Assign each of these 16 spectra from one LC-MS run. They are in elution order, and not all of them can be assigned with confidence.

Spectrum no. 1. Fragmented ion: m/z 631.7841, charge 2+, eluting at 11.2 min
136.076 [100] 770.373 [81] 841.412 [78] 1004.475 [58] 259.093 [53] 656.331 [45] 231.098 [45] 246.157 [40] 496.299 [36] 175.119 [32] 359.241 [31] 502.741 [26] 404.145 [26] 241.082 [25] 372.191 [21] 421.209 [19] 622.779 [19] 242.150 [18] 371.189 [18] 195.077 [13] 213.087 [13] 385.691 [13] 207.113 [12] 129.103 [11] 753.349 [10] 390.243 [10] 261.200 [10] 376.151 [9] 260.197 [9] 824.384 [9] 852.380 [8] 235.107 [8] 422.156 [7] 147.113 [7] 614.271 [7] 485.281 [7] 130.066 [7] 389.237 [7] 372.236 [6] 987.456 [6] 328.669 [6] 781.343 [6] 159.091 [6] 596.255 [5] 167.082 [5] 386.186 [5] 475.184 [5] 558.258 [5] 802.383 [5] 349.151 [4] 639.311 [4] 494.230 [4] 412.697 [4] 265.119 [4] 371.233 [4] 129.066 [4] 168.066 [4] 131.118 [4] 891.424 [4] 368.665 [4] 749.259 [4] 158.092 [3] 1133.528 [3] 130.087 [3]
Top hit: EEYANC(+57.02)HLAR (confidence 99%)
Interpreted peaks:
y1 175.12
y2 246.16
y3 359.24
y4 496.30
y5 656.33
y5++ 328.67
y6 770.37
y6++ 385.69
y7 841.41
y7++ 421.21
y8 1004.48
y8++ 502.74
y9 1133.53
b2 259.09
b3 422.16
y1-NH3 158.09
y6-NH3 753.35
y7-NH3 824.38
y7-NH3++ 412.70
y8-NH3 987.46
y8-NH3++ 494.23
y9-H2O++ 558.26
b2-H2O 241.08
b3-H2O 404.15
b4-H2O 475.18
b6-H2O 749.26
a2 231.10
parent-H2O++ 622.78
internal YA-CO 207.11
internal YA 235.11
internal YAN 349.15
immonium Y 136.08

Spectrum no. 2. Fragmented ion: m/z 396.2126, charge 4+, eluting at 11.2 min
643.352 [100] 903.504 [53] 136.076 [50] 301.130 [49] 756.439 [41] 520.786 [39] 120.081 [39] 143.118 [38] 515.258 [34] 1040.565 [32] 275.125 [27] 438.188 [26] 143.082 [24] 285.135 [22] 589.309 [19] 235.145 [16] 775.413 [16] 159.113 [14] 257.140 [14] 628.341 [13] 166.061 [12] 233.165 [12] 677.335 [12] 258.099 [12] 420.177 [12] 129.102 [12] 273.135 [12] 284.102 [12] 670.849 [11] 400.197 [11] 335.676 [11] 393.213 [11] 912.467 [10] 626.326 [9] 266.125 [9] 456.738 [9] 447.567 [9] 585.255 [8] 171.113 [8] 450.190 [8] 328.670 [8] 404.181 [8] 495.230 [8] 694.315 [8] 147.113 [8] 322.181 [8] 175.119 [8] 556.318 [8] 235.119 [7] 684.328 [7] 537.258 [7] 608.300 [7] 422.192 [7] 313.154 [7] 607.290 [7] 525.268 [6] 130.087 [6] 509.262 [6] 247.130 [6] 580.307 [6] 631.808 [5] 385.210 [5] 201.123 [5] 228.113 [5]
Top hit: AAVYHHFISD(-18.01)GVRK (confidence 75%); or AAVYHHFIS(-18.01)DGVRK (confidence 5%); or other (confidence 20%)
Too few site-determining ions to place the modification firmly.
Interpreted peaks, taking the likeliest candidate:
y1 147.11
y5 556.32
y6 643.35
y6++ 322.18
y7 756.44
y8 903.50
y9 1040.57
y9++ 520.79
y10++ 589.31
y10+++ 393.21
y11++ 670.85
y11+++ 447.57
b2 143.08
y1-H2O 129.10
y1-NH3 130.09
y6-NH3 626.33
y10-H2O++ 580.31
internal AV-CO 143.12
internal AV 171.11
internal IS 201.12
internal HH-CO 247.13
internal HF-CO 257.14
internal YH-CO 273.14
internal HH 275.13
internal HF 285.14
internal YH 301.13
internal VYH 400.20
internal HHF 422.19
internal YHH 438.19
internal VYHH 537.26
internal YHHF 585.26
immonium F 120.08
immonium Y 136.08

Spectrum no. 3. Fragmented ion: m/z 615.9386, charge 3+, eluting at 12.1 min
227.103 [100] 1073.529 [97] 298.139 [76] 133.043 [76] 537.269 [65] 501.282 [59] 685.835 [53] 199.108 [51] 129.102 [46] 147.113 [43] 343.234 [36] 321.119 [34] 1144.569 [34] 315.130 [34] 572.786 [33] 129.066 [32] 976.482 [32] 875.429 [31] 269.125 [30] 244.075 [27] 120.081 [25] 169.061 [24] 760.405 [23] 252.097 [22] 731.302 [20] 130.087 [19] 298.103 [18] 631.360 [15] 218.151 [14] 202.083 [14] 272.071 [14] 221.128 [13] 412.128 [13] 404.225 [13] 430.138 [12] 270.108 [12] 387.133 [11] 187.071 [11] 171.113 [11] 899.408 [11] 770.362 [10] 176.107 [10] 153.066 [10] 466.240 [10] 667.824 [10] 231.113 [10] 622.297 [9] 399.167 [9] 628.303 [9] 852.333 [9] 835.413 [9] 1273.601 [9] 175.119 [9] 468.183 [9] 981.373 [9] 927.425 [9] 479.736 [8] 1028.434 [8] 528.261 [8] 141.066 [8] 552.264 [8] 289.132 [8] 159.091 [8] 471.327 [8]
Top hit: EGT(+27.99)C(+57.02)PEAPTDEC(+57.02)KPVK (confidence 80%); or (+27.99)-EGTC(+57.02)PEAPTDEC(+57.02)KPVK (confidence 5%)
Too few site-determining ions to place the modification firmly.
Interpreted peaks, taking the likeliest candidate:
y1 147.11
y3 343.23
y4 471.33
y5 631.36
y6 760.41
y7 875.43
y8 976.48
y9 1073.53
y9++ 537.27
y10 1144.57
y10++ 572.79
y11 1273.60
y12++ 685.84
b2 187.07
y1-H2O 129.10
y1-NH3 130.09
y8-H2O++ 479.74
y9-H2O++ 528.26
y11-H2O++ 628.30
b2-H2O 169.06
b3-H2O 298.10
internal PEA 298.14
internal T(+27.99)C(+57.02)P 387.13
internal PTDEC(+57.02)K 731.30
immonium C(cam) 133.04

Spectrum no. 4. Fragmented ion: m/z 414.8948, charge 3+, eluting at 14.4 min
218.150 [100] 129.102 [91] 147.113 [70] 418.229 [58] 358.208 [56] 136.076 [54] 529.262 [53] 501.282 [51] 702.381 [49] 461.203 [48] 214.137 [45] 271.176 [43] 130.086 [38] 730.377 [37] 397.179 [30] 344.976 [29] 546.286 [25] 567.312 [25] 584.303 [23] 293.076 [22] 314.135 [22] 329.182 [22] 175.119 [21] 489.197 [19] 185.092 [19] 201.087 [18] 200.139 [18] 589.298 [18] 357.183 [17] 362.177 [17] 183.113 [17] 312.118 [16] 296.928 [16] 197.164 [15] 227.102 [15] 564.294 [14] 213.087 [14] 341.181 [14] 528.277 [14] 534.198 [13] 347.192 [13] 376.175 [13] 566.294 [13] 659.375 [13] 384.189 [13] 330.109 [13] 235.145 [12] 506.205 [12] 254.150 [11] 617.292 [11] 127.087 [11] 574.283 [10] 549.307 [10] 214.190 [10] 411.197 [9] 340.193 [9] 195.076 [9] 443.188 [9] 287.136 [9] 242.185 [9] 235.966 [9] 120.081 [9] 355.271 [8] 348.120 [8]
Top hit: (+43.01)-VKSPELQAEAK (confidence 85%); or other (confidence 15%)
Interpreted peaks:
y1 147.11
y2 218.15
y3 347.19
y4 418.23
y5 546.29
y6 659.38
b2 271.18
b3 358.21
b5 584.30
y1-H2O 129.10
y1-NH3 130.09
y2-H2O 200.14
y3-H2O 329.18
y5-H2O 528.28
y5-NH3 529.26
b2-NH3 254.15
b2-H2O++ 127.09
b3-NH3 341.18
b5-H2O 566.29
internal SPE 314.14

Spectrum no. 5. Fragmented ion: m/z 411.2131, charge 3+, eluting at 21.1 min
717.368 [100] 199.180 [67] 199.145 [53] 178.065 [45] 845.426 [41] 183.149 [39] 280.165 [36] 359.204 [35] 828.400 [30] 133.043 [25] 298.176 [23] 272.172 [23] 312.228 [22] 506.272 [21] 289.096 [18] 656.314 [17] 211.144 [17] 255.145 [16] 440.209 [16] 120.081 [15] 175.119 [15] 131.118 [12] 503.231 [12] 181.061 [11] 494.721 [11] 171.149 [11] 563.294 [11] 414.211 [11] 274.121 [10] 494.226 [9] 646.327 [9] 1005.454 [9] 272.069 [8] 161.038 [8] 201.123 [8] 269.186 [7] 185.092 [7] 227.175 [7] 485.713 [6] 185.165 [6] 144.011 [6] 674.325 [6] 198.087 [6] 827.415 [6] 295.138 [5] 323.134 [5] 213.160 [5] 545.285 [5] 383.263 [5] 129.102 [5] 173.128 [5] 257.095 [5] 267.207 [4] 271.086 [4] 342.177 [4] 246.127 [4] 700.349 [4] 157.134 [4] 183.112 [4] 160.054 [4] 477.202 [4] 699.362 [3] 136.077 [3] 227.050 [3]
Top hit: none found

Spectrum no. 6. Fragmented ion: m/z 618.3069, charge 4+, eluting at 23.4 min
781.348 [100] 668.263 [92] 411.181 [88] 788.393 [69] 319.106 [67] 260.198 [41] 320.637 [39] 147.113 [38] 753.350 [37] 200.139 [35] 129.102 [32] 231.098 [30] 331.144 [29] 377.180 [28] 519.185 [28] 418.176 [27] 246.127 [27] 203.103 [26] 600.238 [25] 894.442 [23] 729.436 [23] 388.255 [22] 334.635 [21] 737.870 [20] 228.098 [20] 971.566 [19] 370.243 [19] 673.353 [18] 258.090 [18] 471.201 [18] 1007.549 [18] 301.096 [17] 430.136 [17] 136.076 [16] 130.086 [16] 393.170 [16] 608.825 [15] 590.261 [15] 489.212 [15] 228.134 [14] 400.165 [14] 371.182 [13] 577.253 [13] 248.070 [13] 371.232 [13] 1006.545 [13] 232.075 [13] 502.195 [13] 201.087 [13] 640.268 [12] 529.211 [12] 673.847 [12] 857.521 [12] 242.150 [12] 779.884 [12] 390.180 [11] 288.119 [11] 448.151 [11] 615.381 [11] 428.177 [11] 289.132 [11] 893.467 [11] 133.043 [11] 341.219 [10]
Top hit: C(+57.02)IHPC(+57.02)IITEENMNKNNIQLK selected as M+1 (confidence 99%)
Interpreted peaks:
y1 147.11
y2 260.20
y3 388.26
y5 615.38
y7 857.52
y8 971.57
y10++ 608.83
y11++ 673.35
y12++ 737.87
y13++ 788.39
b3 411.18
b5 668.26
b5++ 334.64
b6 781.35
b7 894.44
y1-H2O 129.10
y1-NH3 130.09
y3-H2O 370.24
y3-NH3 371.23
y13-NH3++ 779.88
b3-H2O 393.17
a1 133.04
a2 246.13
a5 640.27
a6 753.35
internal NI-CO 200.14
internal TE-CO 203.10
internal NI 228.13
internal TE 231.10
internal IQ 242.15
internal PC(+57.02) 258.09

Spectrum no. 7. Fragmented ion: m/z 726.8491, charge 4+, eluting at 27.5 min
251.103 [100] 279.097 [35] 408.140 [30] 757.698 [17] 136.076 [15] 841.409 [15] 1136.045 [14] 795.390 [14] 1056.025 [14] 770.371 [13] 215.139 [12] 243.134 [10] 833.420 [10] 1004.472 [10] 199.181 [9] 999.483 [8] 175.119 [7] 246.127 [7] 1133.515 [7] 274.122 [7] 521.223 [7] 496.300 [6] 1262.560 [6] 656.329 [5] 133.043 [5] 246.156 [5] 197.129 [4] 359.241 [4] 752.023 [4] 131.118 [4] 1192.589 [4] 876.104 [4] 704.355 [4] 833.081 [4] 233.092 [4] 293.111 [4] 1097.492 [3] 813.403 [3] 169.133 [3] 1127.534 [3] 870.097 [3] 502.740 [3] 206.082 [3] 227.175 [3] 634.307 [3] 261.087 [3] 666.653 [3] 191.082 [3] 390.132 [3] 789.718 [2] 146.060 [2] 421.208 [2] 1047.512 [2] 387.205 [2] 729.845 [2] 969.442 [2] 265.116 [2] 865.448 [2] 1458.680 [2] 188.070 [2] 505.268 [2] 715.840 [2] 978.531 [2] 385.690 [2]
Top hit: DYELLC(+57.02)LD(-18.01)GTRKPVEEYANC(+57.02)HLAR (confidence 55%); or DYELLC(+57.02)LDGT(-18.01)RKPVEEYANC(+57.02)HLAR (confidence 30%); or other (confidence 15%)
Too few site-determining ions to place the modification firmly.
Interpreted peaks, taking the likeliest candidate:
y1 175.12
y2 246.16
y3 359.24
y4 496.30
y5 656.33
y6 770.37
y6++ 385.69
y7 841.41
y7++ 421.21
y8 1004.47
y8++ 502.74
y9 1133.52
y10 1262.56
y12 1458.68
y12++ 729.85
y17++ 999.48
y17+++ 666.65
y18++ 1056.03
y18+++ 704.36
y19++ 1136.05
y19+++ 757.70
y20++ 1192.59
y20+++ 795.39
y21+++ 833.08
y22+++ 876.10
b2 279.10
b3 408.14
b4 521.22
b5 634.31
y18-NH3++ 1047.51
y19-NH3++ 1127.53
b2-H2O 261.09
b3-H2O 390.13
b14-NH3++ 813.40
a2 251.10
internal PV-CO 169.13
internal PV 197.13
internal LL-CO 199.18
internal EL-CO 215.14
internal LL 227.18
internal EL 243.13
internal LC(+57.02)-CO 246.13
internal YE-CO 265.12
internal LC(+57.02) 274.12
internal YE 293.11
internal LLC(+57.02) 387.21
immonium C(cam) 133.04
immonium Y 136.08
y21+++ isotope 833.42

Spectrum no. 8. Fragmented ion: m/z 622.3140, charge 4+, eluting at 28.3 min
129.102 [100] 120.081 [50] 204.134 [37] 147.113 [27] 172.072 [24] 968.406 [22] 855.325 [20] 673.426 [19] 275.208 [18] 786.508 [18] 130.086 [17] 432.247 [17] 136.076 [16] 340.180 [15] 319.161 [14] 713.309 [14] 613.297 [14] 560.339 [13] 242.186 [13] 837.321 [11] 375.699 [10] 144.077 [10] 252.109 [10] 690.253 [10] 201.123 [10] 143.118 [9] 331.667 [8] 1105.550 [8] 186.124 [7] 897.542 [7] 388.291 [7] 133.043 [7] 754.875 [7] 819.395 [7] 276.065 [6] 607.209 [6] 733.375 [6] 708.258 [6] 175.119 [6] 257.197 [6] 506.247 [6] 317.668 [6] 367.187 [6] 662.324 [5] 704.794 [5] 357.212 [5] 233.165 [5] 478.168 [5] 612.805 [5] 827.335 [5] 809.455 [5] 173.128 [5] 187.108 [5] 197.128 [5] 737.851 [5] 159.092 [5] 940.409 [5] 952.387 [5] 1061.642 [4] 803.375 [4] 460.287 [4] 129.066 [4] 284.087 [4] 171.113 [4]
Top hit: (+43.01)-QLKEHAVEGDC(+57.02)DFQLLKLDGK (confidence 90%)
Interpreted peaks:
y1 147.11
y2 204.13
y3 319.16
y4 432.25
y5 560.34
y6 673.43
y7 786.51
y9 1061.64
y13++ 754.88
y14++ 819.40
b1 172.07
b5++ 340.18
b6++ 375.70
b12++ 713.31
y1-H2O 129.10
y1-NH3 130.09
y2-H2O 186.12
y2-NH3 187.11
y8-NH3 897.54
b5-NH3 662.32
b5-NH3++ 331.67
b6-NH3++ 367.19
b12-NH3++ 704.79
a1 144.08
internal AV-CO 143.12
internal AV 171.11
internal LK 242.19
internal DC(+57.02) 276.07
internal KLD 357.21
immonium F 120.08
immonium C(cam) 133.04

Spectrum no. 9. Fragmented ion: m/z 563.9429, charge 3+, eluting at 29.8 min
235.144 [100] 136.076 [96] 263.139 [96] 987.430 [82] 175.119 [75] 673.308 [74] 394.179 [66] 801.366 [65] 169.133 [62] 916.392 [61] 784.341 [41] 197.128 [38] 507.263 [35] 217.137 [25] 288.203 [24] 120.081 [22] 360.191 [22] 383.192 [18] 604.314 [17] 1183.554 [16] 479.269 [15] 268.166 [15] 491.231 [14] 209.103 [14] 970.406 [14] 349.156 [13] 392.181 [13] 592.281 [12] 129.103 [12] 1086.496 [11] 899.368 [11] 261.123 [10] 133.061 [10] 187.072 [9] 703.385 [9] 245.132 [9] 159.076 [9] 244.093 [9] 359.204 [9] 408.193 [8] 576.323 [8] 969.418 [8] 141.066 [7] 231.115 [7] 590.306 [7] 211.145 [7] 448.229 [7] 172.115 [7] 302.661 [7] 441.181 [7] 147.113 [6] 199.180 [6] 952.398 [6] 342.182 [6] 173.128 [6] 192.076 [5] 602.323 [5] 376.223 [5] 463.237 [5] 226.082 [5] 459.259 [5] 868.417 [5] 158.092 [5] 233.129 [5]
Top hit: YVMLPVADQD(-18.01)QC(+57.02)IR (confidence 90%)
Interpreted peaks:
y1 175.12
y2 288.20
y3 448.23
y5 673.31
y6 801.37
y7 916.39
y8 987.43
y9 1086.50
y10 1183.55
y10++ 592.28
b2 263.14
b3 394.18
b4 507.26
b5 604.31
b6 703.39
y1-NH3 158.09
y6-NH3 784.34
y6-H2O++ 392.18
y7-NH3 899.37
y8-H2O 969.42
y8-NH3 970.41
a2 235.14
a4 479.27
a5 576.32
internal AD-CO 159.08
internal PV-CO 169.13
internal AD 187.07
internal PV 197.13
internal LP 211.15
internal ML-CO 217.14
internal QD(-18.01) 226.08
internal VM 231.12
internal DQ 244.09
internal ML 245.13
internal PVA 268.17
internal MLP 342.18
internal PVAD 383.19
immonium Y 136.08

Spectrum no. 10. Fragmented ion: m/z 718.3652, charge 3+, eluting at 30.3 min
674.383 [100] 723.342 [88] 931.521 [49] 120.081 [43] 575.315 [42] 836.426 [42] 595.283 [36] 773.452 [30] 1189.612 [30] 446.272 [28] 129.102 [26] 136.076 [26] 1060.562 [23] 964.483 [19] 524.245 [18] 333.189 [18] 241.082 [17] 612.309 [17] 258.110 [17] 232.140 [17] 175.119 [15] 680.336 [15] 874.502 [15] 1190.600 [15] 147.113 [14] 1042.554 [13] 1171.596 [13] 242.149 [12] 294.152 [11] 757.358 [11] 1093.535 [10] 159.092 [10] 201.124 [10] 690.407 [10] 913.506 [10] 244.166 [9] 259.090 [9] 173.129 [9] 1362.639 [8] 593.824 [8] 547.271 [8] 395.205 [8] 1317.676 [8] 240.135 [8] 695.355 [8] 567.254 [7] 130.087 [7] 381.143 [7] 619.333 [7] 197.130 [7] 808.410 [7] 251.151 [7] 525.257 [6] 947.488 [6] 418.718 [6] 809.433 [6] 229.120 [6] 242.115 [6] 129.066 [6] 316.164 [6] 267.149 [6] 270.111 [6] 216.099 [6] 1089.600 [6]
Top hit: (+43.01)-LHTEAQIQEEGTVVELTGR (confidence 85%); or other (confidence 15%)
Interpreted peaks:
y1 175.12
y2 232.14
y3 333.19
y4 446.27
y5 575.32
y6 674.38
y7 773.45
y8 874.50
y9 931.52
y10 1060.56
y11 1189.61
y12 1317.68
b2 294.15
b3 395.21
b4 524.25
b5 595.28
b6 723.34
b7 836.43
b7++ 418.72
b8 964.48
b9 1093.54
b9++ 547.27
y3-NH3 316.16
y9-H2O 913.51
y10-H2O 1042.55
y11-H2O 1171.60
b12-H2O 1362.64
a1 129.10
internal TV-CO 173.13
internal TV 201.12
internal VE 229.12
internal QI 242.15
internal QE 258.11

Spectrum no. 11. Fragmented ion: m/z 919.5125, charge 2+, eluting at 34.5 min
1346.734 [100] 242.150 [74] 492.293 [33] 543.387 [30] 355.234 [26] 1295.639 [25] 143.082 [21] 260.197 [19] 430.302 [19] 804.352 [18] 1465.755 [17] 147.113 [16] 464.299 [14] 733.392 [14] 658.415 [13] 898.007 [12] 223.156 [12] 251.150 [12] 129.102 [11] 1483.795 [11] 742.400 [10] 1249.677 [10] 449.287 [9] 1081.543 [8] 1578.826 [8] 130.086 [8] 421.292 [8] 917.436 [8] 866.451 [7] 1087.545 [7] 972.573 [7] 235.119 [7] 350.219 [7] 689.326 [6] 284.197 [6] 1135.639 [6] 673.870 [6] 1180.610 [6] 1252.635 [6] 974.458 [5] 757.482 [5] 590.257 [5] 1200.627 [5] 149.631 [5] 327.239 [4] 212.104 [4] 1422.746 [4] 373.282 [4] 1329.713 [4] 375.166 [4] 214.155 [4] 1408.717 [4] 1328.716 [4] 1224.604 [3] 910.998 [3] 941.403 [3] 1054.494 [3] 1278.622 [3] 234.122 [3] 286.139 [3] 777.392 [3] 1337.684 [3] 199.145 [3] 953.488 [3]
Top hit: (+43.01)-VVLHPNYSQVDIGLIK (confidence 85%); or other (confidence 15%)
Interpreted peaks:
y1 147.11
y2 260.20
y3 373.28
y4 430.30
y5 543.39
y6 658.42
y7 757.48
y9 972.57
y10 1135.64
y11 1249.68
y12 1346.73
y12++ 673.87
y13 1483.80
y13++ 742.40
b1 143.08
b2 242.15
b3 355.23
b4 492.29
b7 866.45
b8 953.49
b9 1081.54
b10 1180.61
b11 1295.64
b12 1408.72
b13 1465.76
b14 1578.83
y1-H2O 129.10
y1-NH3 130.09
y12-H2O 1328.72
y12-NH3 1329.71
y13-H2O++ 733.39
b11-NH3 1278.62
a2 214.16
a3 327.24
a4 464.30
parent-NH3++ 911.00
internal PN 212.10
internal LH-CO 223.16
internal HP 235.12
internal LH 251.15
internal IGL 284.20
internal DIG 286.14
internal VLH 350.22
internal PNY 375.17
internal PNYSQ 590.26
internal PNYSQV 689.33

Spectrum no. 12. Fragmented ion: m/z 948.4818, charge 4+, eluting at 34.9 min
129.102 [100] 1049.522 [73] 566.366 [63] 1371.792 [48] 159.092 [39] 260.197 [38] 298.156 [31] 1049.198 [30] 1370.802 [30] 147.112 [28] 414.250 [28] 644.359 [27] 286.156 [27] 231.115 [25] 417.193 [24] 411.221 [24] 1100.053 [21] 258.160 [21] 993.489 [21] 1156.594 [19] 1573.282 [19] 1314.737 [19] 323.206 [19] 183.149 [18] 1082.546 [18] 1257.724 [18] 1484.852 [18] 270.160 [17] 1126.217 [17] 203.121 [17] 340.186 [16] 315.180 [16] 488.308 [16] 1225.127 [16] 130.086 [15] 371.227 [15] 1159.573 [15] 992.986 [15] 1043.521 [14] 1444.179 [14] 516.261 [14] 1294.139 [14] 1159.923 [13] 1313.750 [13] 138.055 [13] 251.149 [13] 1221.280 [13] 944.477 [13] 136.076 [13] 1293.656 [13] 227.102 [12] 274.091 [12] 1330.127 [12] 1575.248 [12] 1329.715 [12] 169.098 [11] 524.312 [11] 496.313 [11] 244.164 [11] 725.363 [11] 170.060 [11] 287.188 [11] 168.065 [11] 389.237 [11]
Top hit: KWVMVPMMSLHHLTIPYFRDEELSC(+57.02)TVVELK selected as M+2 (confidence 85%); or other (confidence 15%)
Interpreted peaks:
y1 147.11
y2 260.20
y3 389.24
y4 488.31
y16++ 992.99
y17++ 1049.52
y18++ 1100.05
y19++ 1156.59
y20++ 1225.13
y21++ 1293.66
y26++ 1573.28
y26+++ 1049.20
b2 315.18
b3 414.25
b5 644.36
y1-H2O 129.10
y1-NH3 130.09
y3-H2O 371.23
b2-NH3 298.16
a2 287.19
internal WVM 417.19
internal WVMV 516.26
immonium Y 136.08
immonium W 159.09
y16++ isotope 993.49

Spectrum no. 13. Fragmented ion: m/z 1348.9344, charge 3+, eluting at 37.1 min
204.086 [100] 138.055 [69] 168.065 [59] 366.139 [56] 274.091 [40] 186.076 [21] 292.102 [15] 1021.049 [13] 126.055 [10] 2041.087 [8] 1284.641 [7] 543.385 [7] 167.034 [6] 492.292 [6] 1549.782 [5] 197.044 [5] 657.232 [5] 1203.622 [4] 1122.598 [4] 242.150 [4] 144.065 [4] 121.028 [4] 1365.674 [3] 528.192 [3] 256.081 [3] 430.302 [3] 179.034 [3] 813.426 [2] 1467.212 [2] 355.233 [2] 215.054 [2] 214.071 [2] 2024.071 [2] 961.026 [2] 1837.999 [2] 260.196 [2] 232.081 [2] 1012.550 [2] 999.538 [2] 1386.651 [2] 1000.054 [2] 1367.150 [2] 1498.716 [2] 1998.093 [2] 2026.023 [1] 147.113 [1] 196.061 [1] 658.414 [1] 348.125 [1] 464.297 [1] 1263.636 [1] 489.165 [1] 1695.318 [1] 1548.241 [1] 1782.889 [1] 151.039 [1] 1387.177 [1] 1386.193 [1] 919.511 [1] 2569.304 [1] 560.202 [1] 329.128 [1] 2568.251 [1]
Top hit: ETM(+15.99)EAVSLTC(+57.02)DPETPDASYLWWMN(+0.98)GQSLPMTHSLK selected as M+2 (confidence 55%); or other (confidence 45%)
Interpreted peaks:
y1 147.11
y2 260.20
y7 813.43
y24-H2O++ 1386.65
b4-H2O 489.17
b5-H2O 560.20

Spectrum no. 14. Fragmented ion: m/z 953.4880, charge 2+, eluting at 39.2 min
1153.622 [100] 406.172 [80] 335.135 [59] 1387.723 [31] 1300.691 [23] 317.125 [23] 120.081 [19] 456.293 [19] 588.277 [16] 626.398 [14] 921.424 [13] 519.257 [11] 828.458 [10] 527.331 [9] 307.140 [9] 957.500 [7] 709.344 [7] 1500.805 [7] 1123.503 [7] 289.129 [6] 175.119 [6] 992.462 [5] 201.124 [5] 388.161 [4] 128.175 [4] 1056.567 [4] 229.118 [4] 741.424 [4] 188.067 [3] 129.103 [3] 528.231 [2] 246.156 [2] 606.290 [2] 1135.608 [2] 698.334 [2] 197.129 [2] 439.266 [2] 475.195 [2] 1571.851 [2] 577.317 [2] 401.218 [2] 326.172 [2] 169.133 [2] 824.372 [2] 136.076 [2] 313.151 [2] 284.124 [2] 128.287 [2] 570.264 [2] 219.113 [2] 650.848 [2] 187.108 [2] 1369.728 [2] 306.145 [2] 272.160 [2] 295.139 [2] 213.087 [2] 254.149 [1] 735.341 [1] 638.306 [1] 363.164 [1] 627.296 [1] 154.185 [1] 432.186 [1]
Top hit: (+43.01)-GSFALSFPVESDVAPIAR (confidence 85%); or other (confidence 15%)
Interpreted peaks:
y1 175.12
y2 246.16
y4 456.29
y5 527.33
y6 626.40
y7 741.42
y8 828.46
y9 957.50
y10 1056.57
y11 1153.62
y11++ 577.32
y12 1300.69
y12++ 650.85
y13 1387.72
y14 1500.81
y15 1571.85
b2 188.07
b3 335.14
b4 406.17
b5 519.26
b6 606.29
y4-NH3 439.27
y11-H2O 1135.61
b3-H2O 317.13
b4-H2O 388.16
b6-H2O 588.28
b7-H2O 735.34
a3 307.14
internal PV-CO 169.13
internal PV 197.13
internal LS 201.12
internal FA 219.11
internal VE 229.12
internal ALS-H2O 254.15
internal ALS 272.16
internal SFA 306.15
internal PVE 326.17
internal PVESD 528.23
internal PVESDV 627.30
immonium F 120.08

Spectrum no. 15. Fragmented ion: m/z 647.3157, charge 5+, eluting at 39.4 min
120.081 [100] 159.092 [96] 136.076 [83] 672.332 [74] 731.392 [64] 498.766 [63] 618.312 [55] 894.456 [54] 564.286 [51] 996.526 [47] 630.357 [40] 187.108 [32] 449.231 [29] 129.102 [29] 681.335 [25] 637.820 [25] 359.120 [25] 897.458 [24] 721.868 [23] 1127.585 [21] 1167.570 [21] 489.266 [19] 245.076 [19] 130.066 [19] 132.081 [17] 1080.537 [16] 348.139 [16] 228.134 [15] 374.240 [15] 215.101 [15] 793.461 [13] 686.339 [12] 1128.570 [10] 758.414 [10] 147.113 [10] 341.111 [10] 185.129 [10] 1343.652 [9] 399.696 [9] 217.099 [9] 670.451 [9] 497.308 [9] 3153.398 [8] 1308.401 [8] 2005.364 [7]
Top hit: HIDREFVVMFSVVDENFSWYLEDNIK selected as M+1 (confidence 98%)
Interpreted peaks:
y1 147.11
y3 374.24
y4 489.27
y5 618.31
y6 731.39
y7 894.46
y8 1080.54
y9 1167.57
b6++ 399.70
b7 897.46
b7++ 449.23
b8 996.53
b8++ 498.77
b9++ 564.29
b10++ 637.82
b11++ 681.34
y1-H2O 129.10
b11-H2O 1343.65
b11-H2O++ 672.33
b12-H2O++ 721.87
internal SV 187.11
internal VD 215.10
internal NI 228.13
internal DE 245.08
internal DEN-H2O 341.11
internal DEN 359.12
immonium F 120.08
immonium Y 136.08
immonium W 159.09

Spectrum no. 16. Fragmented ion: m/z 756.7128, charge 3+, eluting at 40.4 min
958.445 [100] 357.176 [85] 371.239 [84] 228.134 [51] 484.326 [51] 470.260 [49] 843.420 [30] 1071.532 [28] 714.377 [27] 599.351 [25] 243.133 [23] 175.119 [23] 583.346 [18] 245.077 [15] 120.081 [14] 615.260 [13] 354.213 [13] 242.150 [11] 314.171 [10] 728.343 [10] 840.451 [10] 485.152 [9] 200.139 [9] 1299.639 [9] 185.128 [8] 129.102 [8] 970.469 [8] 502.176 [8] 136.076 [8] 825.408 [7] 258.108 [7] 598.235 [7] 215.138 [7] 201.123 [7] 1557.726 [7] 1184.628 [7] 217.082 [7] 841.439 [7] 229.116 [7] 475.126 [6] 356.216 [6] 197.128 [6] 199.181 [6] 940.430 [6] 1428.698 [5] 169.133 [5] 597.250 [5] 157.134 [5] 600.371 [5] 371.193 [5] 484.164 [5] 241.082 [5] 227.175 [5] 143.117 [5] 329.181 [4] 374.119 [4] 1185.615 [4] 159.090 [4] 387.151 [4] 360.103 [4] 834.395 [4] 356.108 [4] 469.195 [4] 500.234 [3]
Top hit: (+43.01)-ALEILQEEDLIDEDDIPVR (confidence 90%)
Interpreted peaks:
y1 175.12
y3 371.24
y4 484.33
y5 599.35
y6 714.38
y7 843.42
y8 958.45
y9 1071.53
y11 1299.64
y13 1557.73
b2 228.13
b3 357.18
b4 470.26
b5 583.35
b7 840.45
y3-NH3 354.21
y7-H2O 825.41
y8-H2O 940.43
y14-H2O++ 834.40
a2 200.14
a3 329.18
internal PV-CO 169.13
internal PV 197.13
internal IL-CO 199.18
internal DL-CO 201.12
internal LE-CO 215.14
internal ED-CO 217.08
internal IL 227.18
internal DL 229.12
internal LQ 242.15
internal LE 243.13
internal ED 245.08
internal QE 258.11
internal EED-H2O 356.11
internal LEI 356.22
internal DED 360.10
internal LQE 371.19
internal EED 374.12
internal QEE 387.15
internal LQEE 500.23
internal QEED 502.18

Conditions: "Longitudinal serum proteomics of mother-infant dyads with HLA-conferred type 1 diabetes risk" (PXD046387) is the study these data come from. Species: Homo sapiens. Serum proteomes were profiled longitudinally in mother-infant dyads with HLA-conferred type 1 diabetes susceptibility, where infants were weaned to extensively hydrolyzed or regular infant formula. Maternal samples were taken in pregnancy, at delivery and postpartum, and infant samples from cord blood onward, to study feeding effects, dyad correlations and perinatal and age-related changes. The sample: material: serum; clinical group: HLA-conferred type 1 diabetes risk; time: time of delivery. The protein sample was treated with trypsin for digestion. Instrument used: Q Exactive HF. Fragmentation used: HCD.